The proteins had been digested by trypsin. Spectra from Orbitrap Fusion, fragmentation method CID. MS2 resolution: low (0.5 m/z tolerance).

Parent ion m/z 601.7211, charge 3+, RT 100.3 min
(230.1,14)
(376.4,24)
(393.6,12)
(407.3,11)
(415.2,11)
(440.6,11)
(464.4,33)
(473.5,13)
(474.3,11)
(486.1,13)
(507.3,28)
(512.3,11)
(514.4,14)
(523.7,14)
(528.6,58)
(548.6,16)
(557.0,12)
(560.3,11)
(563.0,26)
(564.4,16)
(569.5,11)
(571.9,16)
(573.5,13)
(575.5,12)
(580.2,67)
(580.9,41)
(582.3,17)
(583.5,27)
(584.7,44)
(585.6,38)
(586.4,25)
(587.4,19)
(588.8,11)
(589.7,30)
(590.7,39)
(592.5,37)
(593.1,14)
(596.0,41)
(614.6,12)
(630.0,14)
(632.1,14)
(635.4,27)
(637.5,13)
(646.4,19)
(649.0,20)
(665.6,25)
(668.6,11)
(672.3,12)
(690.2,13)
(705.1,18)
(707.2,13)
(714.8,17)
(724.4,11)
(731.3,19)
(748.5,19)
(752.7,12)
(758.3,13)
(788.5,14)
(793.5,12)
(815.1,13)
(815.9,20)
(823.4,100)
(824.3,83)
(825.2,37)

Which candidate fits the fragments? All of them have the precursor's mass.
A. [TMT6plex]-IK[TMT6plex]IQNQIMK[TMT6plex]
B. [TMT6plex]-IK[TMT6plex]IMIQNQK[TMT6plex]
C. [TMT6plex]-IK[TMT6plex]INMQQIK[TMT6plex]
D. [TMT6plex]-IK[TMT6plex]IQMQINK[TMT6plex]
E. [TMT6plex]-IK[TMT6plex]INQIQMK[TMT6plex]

E, [TMT6plex]-IK[TMT6plex]INQIQMK[TMT6plex].

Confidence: 99%
Fragment annotation: 528.6 (b(5)²⁺), 596.0 (precursor-H2O³⁺), 464.4 (b(4)²⁺), 507.3 (y(2)), 635.4 (y(3)), 376.4 (y(1)), 649.0 (b(7)²⁺), 748.5 (y(4)), 714.8 (b(8)²⁺), 407.3 (b(3)²⁺)